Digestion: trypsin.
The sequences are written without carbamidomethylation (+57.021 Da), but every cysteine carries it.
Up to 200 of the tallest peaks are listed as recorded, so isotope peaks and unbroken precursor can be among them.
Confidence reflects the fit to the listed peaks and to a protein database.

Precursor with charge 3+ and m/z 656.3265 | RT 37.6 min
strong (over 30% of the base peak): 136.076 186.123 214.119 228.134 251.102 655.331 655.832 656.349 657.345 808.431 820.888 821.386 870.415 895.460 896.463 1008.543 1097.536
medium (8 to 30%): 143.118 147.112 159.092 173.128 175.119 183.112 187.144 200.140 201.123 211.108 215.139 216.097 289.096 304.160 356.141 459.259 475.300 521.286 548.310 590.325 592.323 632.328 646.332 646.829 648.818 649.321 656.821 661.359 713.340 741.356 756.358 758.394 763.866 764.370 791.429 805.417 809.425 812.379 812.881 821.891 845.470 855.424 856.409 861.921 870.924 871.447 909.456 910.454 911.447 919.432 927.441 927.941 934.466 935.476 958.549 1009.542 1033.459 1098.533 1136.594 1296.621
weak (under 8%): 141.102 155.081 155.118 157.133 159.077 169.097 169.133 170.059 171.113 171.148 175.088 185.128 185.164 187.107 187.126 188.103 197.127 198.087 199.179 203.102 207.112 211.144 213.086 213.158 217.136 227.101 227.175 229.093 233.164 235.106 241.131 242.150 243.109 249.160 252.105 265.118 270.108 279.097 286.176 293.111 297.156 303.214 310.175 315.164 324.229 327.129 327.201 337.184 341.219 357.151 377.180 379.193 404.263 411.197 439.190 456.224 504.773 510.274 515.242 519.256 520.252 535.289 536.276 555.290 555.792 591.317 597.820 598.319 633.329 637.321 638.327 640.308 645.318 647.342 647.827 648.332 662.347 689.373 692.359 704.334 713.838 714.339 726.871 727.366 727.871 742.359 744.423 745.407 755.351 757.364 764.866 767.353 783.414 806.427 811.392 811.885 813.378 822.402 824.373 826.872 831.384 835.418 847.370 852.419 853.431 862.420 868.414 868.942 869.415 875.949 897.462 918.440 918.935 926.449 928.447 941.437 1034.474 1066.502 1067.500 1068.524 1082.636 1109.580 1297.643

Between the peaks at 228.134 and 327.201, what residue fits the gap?
The residue matching the gap of 99.067 is valine (V), residue mass 99.068.

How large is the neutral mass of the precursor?
Taking the proton mass 1.00728 off the m/z and then multiplying by 3 gives 1965.958 Da.

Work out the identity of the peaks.
147.112 y1, 303.214 y2, 404.263 y3, 475.300 y4, 590.325 y5, 661.359 y6, 808.431 y7, 895.460 y8, 1008.543 y9, 504.773 y9^2+, 1136.594 y10, 1296.621 y11, 648.818 y11^2+, 713.340 y12^2+, 763.866 y13^2+, 820.888 y14^2+, 870.415 y15^2+, 927.441 y16^2+, 228.134 b2, 327.201 b3, 640.308 y11-NH3^2+, 704.334 y12-H2O^2+, 755.351 y13-NH3^2+, 812.379 y14-NH3^2+, 918.440 y16-H2O^2+, 211.108 b2-NH3, 310.175 b3-NH3, 200.140 a2, 173.128 int LS-CO, 183.112 int LS-H2O, 186.123 int NV-CO, 188.103 int NT-CO, 198.087 int NT-H2O, 201.123 int LS, 207.112 int SF-CO, 214.119 int NV, 216.097 int NT, 235.106 int SF, 242.150 int QL, 289.096 int CQ, 297.156 int VNT-H2O, 315.164 int VNT, 187.126 int NV-CO M+1, 649.321 y11^2+ M+1, 713.838 y12^2+ M+1, 714.339 y12^2+ M+2, 764.370 y13^2+ M+1, 764.866 y13^2+ M+2, 812.881 y14-NH3^2+ M+1, 813.378 y14-NH3^2+ M+2, 821.386 y14^2+ M+1, 821.891 y14^2+ M+2, 870.924 y15^2+ M+1, 896.463 y8 M+1, 897.462 y8 M+2, 918.935 y16-H2O^2+ M+1, 927.941 y16^2+ M+1, 928.447 y16^2+ M+2, 1009.542 y9 M+1

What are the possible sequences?
INVNTECQLSFADATRK
Confidence in the match: 0.99

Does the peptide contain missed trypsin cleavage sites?
The missed-cleavage count is 1, with no cut after R16.

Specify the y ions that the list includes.
y1, y2, y3, y4, y5, y6, y7, y8, y9, y10, y11, y12, y13, y14, y15 and y16.

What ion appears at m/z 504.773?
The signal at m/z 504.773 corresponds to y9^2+, namely the last 9 residues (LSFADATRK), charge 2+.

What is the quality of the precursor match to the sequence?
Expected m/z 656.3266; deviation -0.1 ppm.